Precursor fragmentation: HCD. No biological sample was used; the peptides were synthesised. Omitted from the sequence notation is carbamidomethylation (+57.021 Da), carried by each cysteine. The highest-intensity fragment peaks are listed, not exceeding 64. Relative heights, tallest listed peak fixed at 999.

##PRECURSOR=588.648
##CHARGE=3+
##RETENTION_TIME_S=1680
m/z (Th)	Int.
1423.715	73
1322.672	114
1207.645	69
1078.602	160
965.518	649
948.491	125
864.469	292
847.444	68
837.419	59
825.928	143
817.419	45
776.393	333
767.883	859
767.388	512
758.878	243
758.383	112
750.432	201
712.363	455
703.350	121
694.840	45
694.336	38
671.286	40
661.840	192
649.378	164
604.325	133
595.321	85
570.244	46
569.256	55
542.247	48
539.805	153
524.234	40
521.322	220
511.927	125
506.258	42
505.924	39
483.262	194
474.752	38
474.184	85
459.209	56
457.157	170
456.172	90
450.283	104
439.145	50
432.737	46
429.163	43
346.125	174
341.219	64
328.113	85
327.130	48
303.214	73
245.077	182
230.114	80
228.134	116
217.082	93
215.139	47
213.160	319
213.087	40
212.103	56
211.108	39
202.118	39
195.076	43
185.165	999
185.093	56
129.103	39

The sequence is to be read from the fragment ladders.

The precursor, m/z 588.648 with charge state 3+, has neutral mass 1762.922 Da.

With water plus a proton (19.018) as the starting point, the y ladder from the C-terminus reads:
y2 303.214: +284.196 = tentatively K + R, order unknown
y3 450.283: +147.069 = F
y4 521.322: +71.039 = A
y5 649.378: +128.056 = Q
y6 750.432: +101.054 = T
y7 864.469: +114.037 = N
y8 965.518: +101.049 = T
y9 1078.602: +113.084 = L/I
y10 1207.645: +129.043 = E
y11 1322.672: +115.027 = D
y12 1423.715: +101.043 = T
Interval from the last y ion to the full peptide (MH+): 340.21 = an open gap

In the b series, reading runs from the N-terminus and begins at a proton (1.007):
b2 213.160: +212.153 = tentatively L/I + V, order unknown
b3 341.219: +128.059 = Q

What the steps support is [gap 212.153]QTDELTNTQAF[gap 284.196]; they leave the rest open. Each L may be isoleucine.

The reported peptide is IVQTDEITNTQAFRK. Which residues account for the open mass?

- IV: calculated 212.152, observed 212.153
- RK: calculated 284.196, observed 284.196
The whole peptide comes to 1762.921 Da, against 1762.922 measured.

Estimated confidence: confident, 99%
Ions assigned:
303.214 y2
450.283 y3
521.322 y4
649.378 y5
750.432 y6
864.469 y7
432.737 y7++
965.518 y8
483.262 y8++
1078.602 y9
539.805 y9++
1207.645 y10
604.325 y10++
1322.672 y11
661.840 y11++
1423.715 y12
712.363 y12++
776.393 y13++
825.928 y14++
213.160 b2
341.219 b3
129.103 y1-H2O
847.444 y7-NH3
948.491 y8-NH3
474.752 y8-NH3++
595.321 y10-H2O++
767.388 y13-H2O++
767.883 y13-NH3++
817.419 y14-NH3++
185.165 a2
202.118 QT-CO internal
212.103 QT-H2O internal
215.139 IT internal
217.082 TD internal
228.134 VQ internal
230.114 QT internal
245.077 DE internal
328.113 TDE-H2O internal
346.125 TDE internal
459.209 TDEI internal
474.184 QTDE internal